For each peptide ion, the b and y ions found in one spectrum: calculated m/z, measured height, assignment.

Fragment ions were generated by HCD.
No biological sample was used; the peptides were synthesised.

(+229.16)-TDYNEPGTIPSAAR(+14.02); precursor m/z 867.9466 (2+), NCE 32
189.13 ; intensité 39 [y1]
260.17 ; intensité 2 [y2]
331.22 ; intensité 18 [b1]
418.24 ; intensité 1 [y4]
446.24 ; intensité 75 [b2]
515.29 ; intensité 34 [y5]
609.31 ; intensité 18 [b3]
628.38 ; intensité 7 [y6]
723.35 ; intensité 25 [b4]
729.43 ; intensité 4 [y7]
786.45 ; intensité 5 [y8]
852.39 ; intensité 96 [b5]
883.50 ; intensité 100 [y9]
949.45 ; intensité 2 [b6]
1006.47 ; intensité 3 [b7]
1012.54 ; intensité 13 [y10]
1107.52 ; intensité 19 [b8]
1126.59 ; intensité 15 [y11]
1220.60 ; intensité 32 [b9]
1289.65 ; intensité 31 [y12]
1404.68 ; intensité 15 [b11]
1475.72 ; intensité 2 [b12]
1546.76 ; intensité 7 [b13]

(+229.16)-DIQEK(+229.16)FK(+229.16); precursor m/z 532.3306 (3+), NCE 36
345.20 ; intensité 75 [b1]
376.28 ; intensité 42 [y1]
440.80 ; intensité 47 [y3++]
458.28 ; intensité 29 [b2]
505.33 ; intensité 24 [y4++]
523.34 ; intensité 40 [y2]
536.82 ; intensité 28 [b5++]
569.36 ; intensité 39 [y5++]
586.34 ; intensité 22 [b3]
610.36 ; intensité 23 [b6++]
625.90 ; intensité 100 [y6++]
715.38 ; intensité 31 [b4]
880.60 ; intensité 6 [y3]
1009.64 ; intensité 7 [y4]

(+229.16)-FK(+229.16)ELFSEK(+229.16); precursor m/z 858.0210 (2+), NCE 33
376.28 ; intensité 100 [y1]
377.24 ; intensité 6 [b1]
505.32 ; intensité 11 [y2]
592.35 ; intensité 30 [y3]
669.91 ; intensité 13 [y7++]
670.39 ; intensité 16 [b7++]
734.50 ; intensité 14 [b2]
739.42 ; intensité 21 [y4]
852.50 ; intensité 24 [y5]
863.54 ; intensité 29 [b3]
976.62 ; intensité 15 [b4]
981.55 ; intensité 16 [y6]
1123.69 ; intensité 18 [b5]
1210.72 ; intensité 8 [b6]
1338.80 ; intensité 11 [y7]
1339.77 ; intensité 27 [b7]

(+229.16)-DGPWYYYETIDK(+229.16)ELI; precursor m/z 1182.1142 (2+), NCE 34
345.20 ; intensité 100 [b1]
374.23 ; intensité 10 [y3]
402.22 ; intensité 32 [b2]
499.27 ; intensité 12 [b3]
685.35 ; intensité 44 [b4]
731.49 ; intensité 96 [y4]
846.51 ; intensité 30 [y5]
848.41 ; intensité 60 [b5]
959.60 ; intensité 11 [y6]
995.50 ; intensité 36 [b12++]
1011.48 ; intensité 36 [b6]
1060.02 ; intensité 87 [b13++]
1116.57 ; intensité 58 [b14++]
1174.54 ; intensité 21 [b7]
1189.69 ; intensité 19 [y8]
1303.58 ; intensité 22 [b8]
1352.75 ; intensité 29 [y9]
1404.63 ; intensité 11 [b9]
1515.81 ; intensité 26 [y10]
1632.74 ; intensité 28 [b11]
1678.88 ; intensité 10 [y11]

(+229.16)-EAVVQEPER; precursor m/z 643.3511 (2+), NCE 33
175.12 ; intensité 69 [y1]
359.21 ; intensité 32 [b1]
401.21 ; intensité 96 [y3]
430.25 ; intensité 31 [b2]
529.32 ; intensité 53 [b3]
530.26 ; intensité 3 [y4]
628.39 ; intensité 49 [b4]
658.32 ; intensité 13 [y5]
756.45 ; intensité 32 [b5]
757.38 ; intensité 21 [y6]
856.45 ; intensité 14 [y7]
885.49 ; intensité 100 [b6]
927.49 ; intensité 44 [y8]
1111.58 ; intensité 23 [b8]

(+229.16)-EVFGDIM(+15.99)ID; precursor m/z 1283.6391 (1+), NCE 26
359.21 ; intensité 10 [b1]
458.28 ; intensité 20 [b2]
605.35 ; intensité 25 [b3]
662.37 ; intensité 10 [b4]
777.40 ; intensité 100 [b5]
826.37 ; intensité 4 [y7]
890.48 ; intensité 67 [b6]
925.43 ; intensité 4 [y8]
1037.52 ; intensité 44 [b7]
1150.60 ; intensité 56 [b8]

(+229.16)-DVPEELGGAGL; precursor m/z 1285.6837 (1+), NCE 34
189.12 ; intensité 1 [y2]
345.20 ; intensité 100 [b1]
374.20 ; intensité 2 [y5]
444.27 ; intensité 91 [b2]
487.29 ; intensité 3 [y6]
541.32 ; intensité 7 [b3]
670.36 ; intensité 22 [b4]
799.40 ; intensité 46 [b5]
842.43 ; intensité 10 [y9]
912.49 ; intensité 17 [b6]
941.49 ; intensité 1 [y10]
969.51 ; intensité 10 [b7]
1026.53 ; intensité 12 [b8]
1097.57 ; intensité 8 [b9]
1154.59 ; intensité 4 [b10]

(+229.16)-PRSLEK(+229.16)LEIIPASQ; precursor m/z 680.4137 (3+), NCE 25
147.08 ; intensité 15 [y1]
234.11 ; intensité 23 [y2]
305.15 ; intensité 1 [y3]
402.20 ; intensité 49 [y4]
515.28 ; intensité 4 [y5]
641.92 ; intensité 2 [b7++]
706.44 ; intensité 9 [b8++]
762.98 ; intensité 21 [b9++]
819.52 ; intensité 100 [b10++]
868.05 ; intensité 2 [b11++]
903.57 ; intensité 26 [b12++]
947.08 ; intensité 18 [b13++]

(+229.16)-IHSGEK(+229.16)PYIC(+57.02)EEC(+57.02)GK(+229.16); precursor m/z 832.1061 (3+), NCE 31
343.25 ; intensité 67 [b1]
376.28 ; intensité 33 [y1]
433.30 ; intensité 33 [y2]
555.84 ; intensité 67 [b6++]
685.90 ; intensité 33 [b8++]
1008.00 ; intensité 33 [y13++]
1011.44 ; intensité 33 [y6]
1076.53 ; intensité 100 [y14++]

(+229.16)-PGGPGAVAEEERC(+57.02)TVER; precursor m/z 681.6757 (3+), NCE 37
175.12 ; intensité 100 [y1]
304.16 ; intensité 8 [y2]
384.24 ; intensité 14 [b2]
403.23 ; intensité 7 [y3]
410.71 ; intensité 10 [y6++]
441.27 ; intensité 38 [b3]
475.23 ; intensité 14 [y7++]
504.28 ; intensité 12 [y4]
538.32 ; intensité 1 [b4]
539.75 ; intensité 7 [y8++]
595.34 ; intensité 69 [b5]
604.27 ; intensité 3 [y9++]
639.79 ; intensité 2 [y10++]
664.31 ; intensité 23 [y5]
666.38 ; intensité 72 [b6]
689.33 ; intensité 2 [y11++]
690.36 ; intensité 4 [b12++]
724.84 ; intensité 1 [y12++]
753.35 ; intensité 2 [y13++]
765.45 ; intensité 22 [b7]
801.88 ; intensité 8 [y14++]
820.41 ; intensité 3 [y6]
820.90 ; intensité 2 [b14++]
830.39 ; intensité 4 [y15++]
836.48 ; intensité 9 [b8]
858.90 ; intensité 6 [y16++]
870.43 ; intensité 2 [b15++]
934.95 ; intensité 8 [b16++]
949.45 ; intensité 1 [y7]
965.53 ; intensité 8 [b9]
1094.57 ; intensité 4 [b10]
1223.61 ; intensité 3 [b11]

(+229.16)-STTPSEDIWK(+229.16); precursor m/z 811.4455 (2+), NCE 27
317.20 ; intensité 36 [b1]
376.28 ; intensité 54 [y1]
418.25 ; intensité 34 [b2]
519.30 ; intensité 100 [b3]
552.30 ; intensité 7 [y7++]
562.36 ; intensité 45 [y2]
675.44 ; intensité 94 [y3]
790.47 ; intensité 24 [y4]
832.42 ; intensité 23 [b6]
947.45 ; intensité 86 [b7]
1006.54 ; intensité 8 [y6]
1060.54 ; intensité 25 [b8]
1103.59 ; intensité 84 [y7]
1204.64 ; intensité 14 [y8]
1246.62 ; intensité 12 [b9]
1305.69 ; intensité 13 [y9]